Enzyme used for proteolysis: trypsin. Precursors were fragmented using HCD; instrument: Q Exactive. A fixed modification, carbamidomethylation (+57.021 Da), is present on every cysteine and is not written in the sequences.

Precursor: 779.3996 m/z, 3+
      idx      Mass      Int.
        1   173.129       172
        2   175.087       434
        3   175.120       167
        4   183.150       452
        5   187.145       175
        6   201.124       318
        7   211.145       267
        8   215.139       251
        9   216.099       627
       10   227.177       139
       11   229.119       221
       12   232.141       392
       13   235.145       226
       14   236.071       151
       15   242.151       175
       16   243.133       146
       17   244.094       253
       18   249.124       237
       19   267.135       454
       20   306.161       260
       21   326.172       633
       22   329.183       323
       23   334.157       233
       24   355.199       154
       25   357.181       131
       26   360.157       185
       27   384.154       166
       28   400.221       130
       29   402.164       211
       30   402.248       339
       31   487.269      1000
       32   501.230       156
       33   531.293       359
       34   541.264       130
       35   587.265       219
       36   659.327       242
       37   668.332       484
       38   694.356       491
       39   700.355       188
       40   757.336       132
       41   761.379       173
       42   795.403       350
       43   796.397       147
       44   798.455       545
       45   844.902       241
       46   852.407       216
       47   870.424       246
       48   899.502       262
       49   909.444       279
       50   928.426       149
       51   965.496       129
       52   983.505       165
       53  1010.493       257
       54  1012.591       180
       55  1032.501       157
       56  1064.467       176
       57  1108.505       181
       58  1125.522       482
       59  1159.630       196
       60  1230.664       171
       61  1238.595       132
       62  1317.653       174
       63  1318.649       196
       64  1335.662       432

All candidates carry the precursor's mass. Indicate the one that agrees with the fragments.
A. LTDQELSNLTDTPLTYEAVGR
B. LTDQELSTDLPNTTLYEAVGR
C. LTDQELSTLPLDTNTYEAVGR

It is C, LTDQELSTLPLDTNTYEAVGR. Matched fragment ions of the b and y series: 9 for A, 8 for B and 15 for C.

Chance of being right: 0.99
Fragment annotation:
  175.120 y1
  232.141 y2
  402.248 y4
  531.293 y5
  694.356 y6
  795.403 y7
  909.444 y8
  1010.493 y9
  1125.522 y10
  1238.595 y11
  1335.662 y12
  668.332 y12^2+
  215.139 b2
  587.265 b5
  700.355 b6
  1108.505 y10-NH3
  1317.653 y12-H2O
  659.327 y12-H2O^2+
  870.424 b8-H2O
  983.505 b9-H2O
  187.145 a2
  326.172 int PLD
  357.181 int EAVG
  541.264 int PLDTN
  1318.649 y12-H2O M+1
Probable co-eluting peptide: TNLAM(ox)LTPTIPGWK, 2+, precursor 779.93. Ions: b2 216.099, b3 329.183, b4 400.221, y4 487.269, y7 798.455, y8 899.502, y9 1012.591, y10 1159.630, y11 1230.664